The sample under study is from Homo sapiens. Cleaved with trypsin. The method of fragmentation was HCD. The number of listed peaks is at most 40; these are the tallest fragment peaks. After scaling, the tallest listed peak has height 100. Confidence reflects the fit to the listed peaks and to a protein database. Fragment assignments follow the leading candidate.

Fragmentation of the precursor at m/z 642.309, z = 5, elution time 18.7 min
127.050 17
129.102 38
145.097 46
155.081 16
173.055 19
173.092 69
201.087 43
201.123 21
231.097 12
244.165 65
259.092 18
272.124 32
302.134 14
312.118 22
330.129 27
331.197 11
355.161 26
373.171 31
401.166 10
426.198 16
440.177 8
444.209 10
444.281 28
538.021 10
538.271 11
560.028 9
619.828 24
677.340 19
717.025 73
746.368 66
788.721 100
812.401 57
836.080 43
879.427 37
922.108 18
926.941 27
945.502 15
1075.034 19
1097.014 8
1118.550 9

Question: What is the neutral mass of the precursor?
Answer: 3206.509 Da, from (m/z − 1.00728) × 5.

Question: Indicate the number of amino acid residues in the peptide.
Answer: The peptide has 33 residues.

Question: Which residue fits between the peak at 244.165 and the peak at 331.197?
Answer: It works out to 87.032, which fits serine (S) (residue mass 87.032).

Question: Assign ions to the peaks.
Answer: y2 +PK 244.165, y3 +S 331.197, y4 +L 444.281, y9 945.502, y12²⁺ +GHV 619.828, y13²⁺ +N(deam) 677.340, y18²⁺ 926.941, y21²⁺ +PAK 1075.034, y21³⁺ 717.025, y22²⁺ +S 1118.550, y24³⁺ +GA 788.721, y25³⁺ +A 812.401, y26³⁺ +A 836.080, y28³⁺ +EE 922.108, b2 +GD 173.055, b3 +V 272.124, b4 +T 373.171, b5 +A 444.209, y1-H2O 129.102, b4-H2O 355.161, b5-H2O 426.198, internal-TA-CO 145.097, internal-TA-H2O 155.081, internal-TA 173.092, internal-AE 201.087, internal-VT 201.123, internal-EE-CO 231.097, internal-EE 259.092, internal-TAE 302.134, internal-AEE-H2O 312.118, internal-AEE 330.129, internal-AEEA 401.166

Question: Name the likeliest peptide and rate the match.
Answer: GDVTAEEAAGASPAKANGQEN(deam)GHVKSNGDLSPK [90%] or GDVTAEEAAGASPAKAN(deam)GQENGHVKSNGDLSPK [5%]